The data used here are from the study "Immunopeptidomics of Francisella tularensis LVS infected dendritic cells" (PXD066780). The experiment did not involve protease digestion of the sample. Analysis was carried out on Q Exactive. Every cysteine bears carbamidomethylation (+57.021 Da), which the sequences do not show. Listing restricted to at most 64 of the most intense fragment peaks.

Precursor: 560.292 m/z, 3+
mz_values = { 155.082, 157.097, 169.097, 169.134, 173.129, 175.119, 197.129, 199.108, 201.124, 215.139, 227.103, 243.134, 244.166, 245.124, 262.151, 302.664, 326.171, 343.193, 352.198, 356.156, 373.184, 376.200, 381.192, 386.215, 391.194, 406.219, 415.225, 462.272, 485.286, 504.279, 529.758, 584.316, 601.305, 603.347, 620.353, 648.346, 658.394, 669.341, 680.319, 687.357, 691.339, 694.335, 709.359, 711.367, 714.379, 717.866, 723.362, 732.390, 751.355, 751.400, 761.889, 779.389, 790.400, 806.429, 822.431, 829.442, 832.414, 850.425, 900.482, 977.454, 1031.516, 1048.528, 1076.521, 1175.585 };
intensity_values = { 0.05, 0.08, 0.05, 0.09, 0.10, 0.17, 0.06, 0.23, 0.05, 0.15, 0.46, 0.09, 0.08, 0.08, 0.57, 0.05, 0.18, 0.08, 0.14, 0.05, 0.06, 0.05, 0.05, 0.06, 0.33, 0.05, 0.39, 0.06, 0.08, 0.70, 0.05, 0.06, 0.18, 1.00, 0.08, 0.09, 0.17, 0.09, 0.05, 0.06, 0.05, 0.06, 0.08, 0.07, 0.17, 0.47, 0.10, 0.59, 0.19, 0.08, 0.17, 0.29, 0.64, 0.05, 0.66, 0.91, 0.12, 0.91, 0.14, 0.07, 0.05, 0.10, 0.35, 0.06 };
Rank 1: VGTARYMAPEVLESR [very high]
PTMs: none | Matched intensity: 80% | Cleavages seen: 13 of 14 | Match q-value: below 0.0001 | Protein match: TGF-beta receptor type-2 (Tgfbr2, Q62312) | Protein positions: 419-433 | Species: Mus musculus | Residues the ladder does not order: A4-R5
Fragment annotation:
* 157.097 = b2+
* 169.097 = internal AP
* 175.119 = y1+
* 199.108 = internal PE-CO
* 215.139 = internal LE-CO
* 227.103 = internal PE
* 243.134 = internal LE
* 245.124 = y2-NH3+
* 262.151 = y2+
* 326.171 = internal PEV
* 373.184 = y3-H2O+
* 381.192 = b7-H2O++
* 386.215 = internal GTAR
* 391.194 = y3+
* 406.219 = y7-H2O++
* 415.225 = y7++
* 485.286 = b5+
* 504.279 = y4+
* 529.758 = b10-H2O++
* 603.347 = y5+
* 620.353 = a6+
* 648.346 = b6+
* 709.359 = b13++
* 711.367 = y12++
* 714.379 = y6-H2O+
* 732.390 = y6+
* 761.889 = y13++
* 779.389 = b7+
* 790.400 = y14++
* 822.431 = a8+
* 829.442 = y7+
* 832.414 = b8-H2O+
* 850.425 = b8+
* 900.482 = y8+
* 1031.516 = y9+
* 1048.528 = a10+
* 1076.521 = b10+
* 1175.585 = b11+